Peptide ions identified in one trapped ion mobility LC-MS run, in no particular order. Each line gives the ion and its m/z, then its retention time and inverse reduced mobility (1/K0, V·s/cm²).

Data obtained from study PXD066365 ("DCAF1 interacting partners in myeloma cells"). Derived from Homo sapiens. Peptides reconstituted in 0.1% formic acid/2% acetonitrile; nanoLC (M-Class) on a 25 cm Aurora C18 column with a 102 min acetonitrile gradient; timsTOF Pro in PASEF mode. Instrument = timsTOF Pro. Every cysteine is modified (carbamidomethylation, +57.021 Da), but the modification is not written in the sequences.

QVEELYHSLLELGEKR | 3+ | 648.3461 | 89.0 min | 0.906
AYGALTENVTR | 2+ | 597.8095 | 49.8 min | 0.886
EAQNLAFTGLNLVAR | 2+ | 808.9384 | 93.6 min | 1.044
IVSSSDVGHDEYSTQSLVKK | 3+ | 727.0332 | 50.6 min | 0.974
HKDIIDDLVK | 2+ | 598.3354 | 54.6 min | 0.911
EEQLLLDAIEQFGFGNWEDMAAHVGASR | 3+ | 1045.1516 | 117.5 min | 1.068
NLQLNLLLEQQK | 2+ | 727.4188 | 89.7 min | 0.997
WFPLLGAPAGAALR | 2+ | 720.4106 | 100.9 min | 0.978
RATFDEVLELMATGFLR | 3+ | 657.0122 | 113.7 min | 0.923
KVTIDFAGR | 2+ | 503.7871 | 45.9 min | 0.821
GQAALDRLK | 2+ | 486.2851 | 33.6 min | 0.832
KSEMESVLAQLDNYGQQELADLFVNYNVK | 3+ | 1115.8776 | 117.2 min | 1.085
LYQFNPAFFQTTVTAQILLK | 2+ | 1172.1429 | 111.7 min | 1.306
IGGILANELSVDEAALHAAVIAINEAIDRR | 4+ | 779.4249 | 118.8 min | 0.999
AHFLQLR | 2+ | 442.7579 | 44.9 min | 0.796
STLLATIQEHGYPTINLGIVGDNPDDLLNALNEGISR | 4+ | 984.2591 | 113.8 min | 1.155
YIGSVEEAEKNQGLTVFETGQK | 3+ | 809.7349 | 77.6 min | 0.927
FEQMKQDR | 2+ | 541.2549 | 11.3 min | 0.841
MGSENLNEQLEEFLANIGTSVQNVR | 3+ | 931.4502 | 115.9 min | 1.121
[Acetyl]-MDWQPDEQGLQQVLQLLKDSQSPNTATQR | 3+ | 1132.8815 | 115.7 min | 1.184
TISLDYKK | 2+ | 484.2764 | 38.8 min | 0.814
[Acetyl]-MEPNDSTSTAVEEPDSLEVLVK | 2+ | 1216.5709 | 100.8 min | 1.262
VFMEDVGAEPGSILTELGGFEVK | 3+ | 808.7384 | 111.6 min | 1.000
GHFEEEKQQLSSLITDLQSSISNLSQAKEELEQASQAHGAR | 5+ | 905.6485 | 108.9 min | 1.033
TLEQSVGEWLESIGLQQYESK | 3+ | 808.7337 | 113.7 min | 1.020
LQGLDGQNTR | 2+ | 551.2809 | 36.4 min | 0.850
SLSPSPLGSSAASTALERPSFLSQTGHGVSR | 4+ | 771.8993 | 82.7 min | 1.008
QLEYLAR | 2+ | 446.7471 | 46.8 min | 0.783
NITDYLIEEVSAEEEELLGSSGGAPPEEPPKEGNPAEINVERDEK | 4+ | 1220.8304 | 112.5 min | 1.079
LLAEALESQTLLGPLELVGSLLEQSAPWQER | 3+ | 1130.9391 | 119.1 min | 1.118
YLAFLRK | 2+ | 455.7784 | 51.4 min | 0.816
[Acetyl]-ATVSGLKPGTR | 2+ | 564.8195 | 40.5 min | 0.907
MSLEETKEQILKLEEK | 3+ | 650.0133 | 82.3 min | 0.904
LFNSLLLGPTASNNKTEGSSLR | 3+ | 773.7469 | 82.1 min | 0.921
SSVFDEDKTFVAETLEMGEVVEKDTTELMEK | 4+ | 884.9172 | 118.7 min | 1.066
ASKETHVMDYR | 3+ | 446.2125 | 14.3 min | 0.769
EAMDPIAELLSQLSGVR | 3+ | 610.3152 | 118.6 min | 0.900
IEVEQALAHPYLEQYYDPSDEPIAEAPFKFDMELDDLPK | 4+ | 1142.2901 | 109.7 min | 1.005
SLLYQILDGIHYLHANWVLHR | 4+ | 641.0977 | 109.8 min | 0.875
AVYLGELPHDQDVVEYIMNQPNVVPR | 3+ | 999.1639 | 104.6 min | 1.051
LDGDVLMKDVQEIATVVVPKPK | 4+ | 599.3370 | 109.8 min | 0.886
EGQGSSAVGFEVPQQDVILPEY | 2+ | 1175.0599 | 105.0 min | 1.272
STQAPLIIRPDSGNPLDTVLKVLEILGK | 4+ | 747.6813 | 118.6 min | 0.988
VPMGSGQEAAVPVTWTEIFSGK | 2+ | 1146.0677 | 105.0 min | 1.237
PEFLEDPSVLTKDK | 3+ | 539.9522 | 73.4 min | 0.836
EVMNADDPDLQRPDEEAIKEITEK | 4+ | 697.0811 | 80.7 min | 0.916
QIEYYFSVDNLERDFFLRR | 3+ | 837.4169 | 106.0 min | 0.993
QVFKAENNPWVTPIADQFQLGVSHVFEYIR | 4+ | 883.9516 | 112.0 min | 1.042
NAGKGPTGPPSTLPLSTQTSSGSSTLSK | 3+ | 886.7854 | 60.6 min | 0.981
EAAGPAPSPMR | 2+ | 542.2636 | 37.0 min | 0.820